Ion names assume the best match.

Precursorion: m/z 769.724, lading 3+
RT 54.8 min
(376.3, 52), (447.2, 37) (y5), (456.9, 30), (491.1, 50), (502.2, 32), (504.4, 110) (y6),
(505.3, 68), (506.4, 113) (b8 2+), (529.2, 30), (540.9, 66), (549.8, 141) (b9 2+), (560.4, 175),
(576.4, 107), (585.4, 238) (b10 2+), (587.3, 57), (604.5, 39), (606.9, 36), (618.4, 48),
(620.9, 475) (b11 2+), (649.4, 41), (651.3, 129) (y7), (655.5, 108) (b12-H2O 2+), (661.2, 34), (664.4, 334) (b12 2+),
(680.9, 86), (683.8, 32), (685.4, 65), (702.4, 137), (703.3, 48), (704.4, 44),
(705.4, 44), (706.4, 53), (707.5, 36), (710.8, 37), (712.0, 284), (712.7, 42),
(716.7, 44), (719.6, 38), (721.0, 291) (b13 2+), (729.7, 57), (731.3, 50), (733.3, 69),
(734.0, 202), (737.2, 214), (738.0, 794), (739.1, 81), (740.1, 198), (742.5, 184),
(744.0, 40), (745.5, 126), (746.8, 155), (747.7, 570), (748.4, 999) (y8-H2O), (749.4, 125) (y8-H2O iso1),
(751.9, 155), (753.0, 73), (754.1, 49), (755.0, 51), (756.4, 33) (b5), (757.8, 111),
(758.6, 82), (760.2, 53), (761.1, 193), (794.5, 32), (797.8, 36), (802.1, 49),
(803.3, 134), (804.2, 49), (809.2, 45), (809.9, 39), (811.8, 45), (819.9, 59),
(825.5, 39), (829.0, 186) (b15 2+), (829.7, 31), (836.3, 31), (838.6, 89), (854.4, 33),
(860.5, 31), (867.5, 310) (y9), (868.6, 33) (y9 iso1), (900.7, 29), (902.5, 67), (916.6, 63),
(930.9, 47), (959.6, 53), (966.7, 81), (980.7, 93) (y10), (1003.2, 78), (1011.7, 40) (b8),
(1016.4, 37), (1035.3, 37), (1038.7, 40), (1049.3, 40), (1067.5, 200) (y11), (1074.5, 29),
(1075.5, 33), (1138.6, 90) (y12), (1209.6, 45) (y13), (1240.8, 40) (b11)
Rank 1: (+229.16)-RPSGELAASAASLTDM(+15.99)GGSAGR [0.99]
Modifications: a TMT 6/10/11-plex tag on the N-terminus and oxidation on M16
Chemical formula: C90[13C]4H160N29[15N]O35S
Intensity explained: 38%
Protein: Suppressor of cytokine signaling 7 (SOCS7, O14512)
Location: 236-257
Species: Homo sapiens
Measured neutral mass: 2306.150 Da

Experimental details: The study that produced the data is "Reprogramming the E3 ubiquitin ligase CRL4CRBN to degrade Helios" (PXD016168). The sample was prepared from Homo sapiens. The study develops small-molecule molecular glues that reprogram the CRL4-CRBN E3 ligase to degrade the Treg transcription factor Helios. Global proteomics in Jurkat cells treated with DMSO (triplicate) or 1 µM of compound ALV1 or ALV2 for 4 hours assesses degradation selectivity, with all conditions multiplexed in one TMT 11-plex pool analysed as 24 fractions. Conditions of this sample: run type: fraction series; strain: Jurkat; material: cells; health: T-cell acute lymphoblastic leukemia cell line; time: 4 hours; tmt channels: vehicle (DMSO) x3, ALV1 1 µM, ALV2 1 µM; fraction: 12. enzyme=trypsin. Instrument: Orbitrap Fusion Lumos (fragmentation by CID). Fragments were measured at unit resolution, so match them within 0.5 m/z.